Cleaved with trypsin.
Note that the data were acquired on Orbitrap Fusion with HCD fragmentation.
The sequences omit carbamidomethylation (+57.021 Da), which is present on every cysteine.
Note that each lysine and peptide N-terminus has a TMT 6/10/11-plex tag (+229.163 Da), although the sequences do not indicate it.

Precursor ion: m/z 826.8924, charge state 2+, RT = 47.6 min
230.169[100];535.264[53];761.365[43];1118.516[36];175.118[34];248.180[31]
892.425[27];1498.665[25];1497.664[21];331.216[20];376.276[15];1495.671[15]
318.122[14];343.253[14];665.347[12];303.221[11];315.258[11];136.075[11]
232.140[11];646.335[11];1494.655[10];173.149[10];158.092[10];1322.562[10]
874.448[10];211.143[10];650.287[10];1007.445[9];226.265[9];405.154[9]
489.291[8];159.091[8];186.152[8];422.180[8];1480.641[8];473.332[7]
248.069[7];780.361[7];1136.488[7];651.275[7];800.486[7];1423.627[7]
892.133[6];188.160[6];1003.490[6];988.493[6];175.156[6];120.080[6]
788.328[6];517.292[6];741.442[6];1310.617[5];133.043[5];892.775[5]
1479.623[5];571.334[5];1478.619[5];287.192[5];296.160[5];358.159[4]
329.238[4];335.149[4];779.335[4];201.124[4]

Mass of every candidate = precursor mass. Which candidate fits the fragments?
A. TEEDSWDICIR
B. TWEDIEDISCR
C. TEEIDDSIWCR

Answer: B (TWEDIEDISCR).

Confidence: firm, 99%
Identified fragments: {"133.043": "imm(C(cam))", "158.092": "y1-NH3", "159.091": "imm(W)", "175.118": "y1", "201.124": "int(IS)", "230.169": "whole tag", "248.069": "int(SC)", "303.221": "a1", "318.122": "y2-NH3", "331.216": "b1", "335.149": "y2", "358.159": "int(EDI)", "405.154": "y3-NH3", "422.180": "y3", "517.292": "b2", "535.264": "y4", "646.335": "b3", "650.287": "y5", "761.365": "b4", "779.335": "y6", "874.448": "b5", "892.425": "y7", "1003.490": "b6", "1007.445": "y8", "1118.516": "b7", "1136.488": "y9", "1322.562": "y10"}